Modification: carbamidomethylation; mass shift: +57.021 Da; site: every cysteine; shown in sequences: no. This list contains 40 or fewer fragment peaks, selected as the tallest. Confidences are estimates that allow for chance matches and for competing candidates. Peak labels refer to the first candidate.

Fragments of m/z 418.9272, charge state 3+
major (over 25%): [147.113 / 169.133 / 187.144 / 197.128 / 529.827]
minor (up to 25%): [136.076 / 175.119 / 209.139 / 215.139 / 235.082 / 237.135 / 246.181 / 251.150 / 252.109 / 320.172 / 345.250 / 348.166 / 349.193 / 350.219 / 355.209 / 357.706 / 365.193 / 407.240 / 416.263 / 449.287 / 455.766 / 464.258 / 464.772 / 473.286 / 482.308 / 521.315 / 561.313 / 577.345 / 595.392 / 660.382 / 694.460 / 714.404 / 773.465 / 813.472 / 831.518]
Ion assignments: y1 = 147.113, y2 = 246.181, y3 = 345.250, y4 = 482.308, y5 = 595.392, y6 = 694.460, y7 = 831.518, y7++ = 416.263, y8++ = 473.286, y9++ = 529.827, b2 = 197.128, b5 = 561.313, b6 = 660.382, b7 = 773.465, b8++ = 455.766, y8-NH3++ = 464.772, y9-NH3++ = 521.315, a2 = 169.133, int HV-CO = 209.139, int HV = 237.135, int LH = 251.150, int NH = 252.109, int HVL = 350.219, int LNH = 365.193, int VLHV = 449.287, int LNHV = 464.258
Possible identities:
- T(-18.01)ILNHVLHVVK (confidence 90%)
Mods: dehydration on T1
Chemical formula: C59H99N17O13
Calculated mass: 1253.7608 Da
Precursor error: -0.8 ppm
Intensity explained: 72%
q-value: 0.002
Protein match: Serine-protein kinase ATM (ATM, Q13315)
Protein's organism: Homo sapiens
Stretches of unproven order: T1-I2

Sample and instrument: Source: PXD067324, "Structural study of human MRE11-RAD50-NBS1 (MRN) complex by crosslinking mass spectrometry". Source species: Homo sapiens. Sample details: material: purified recombinant MRN complex with ATM and DNA; strain: Expi293F (expression host); treatment: BS3 crosslinking with 80 bp dsDNA, ATP and ATM; extract: in-gel trypsin digest. Cleavage enzyme: trypsin. Which instrument? Orbitrap Exploris 480. Peaks come from MaxQuant's processed lists, in which most multiply charged fragments are given as 1+.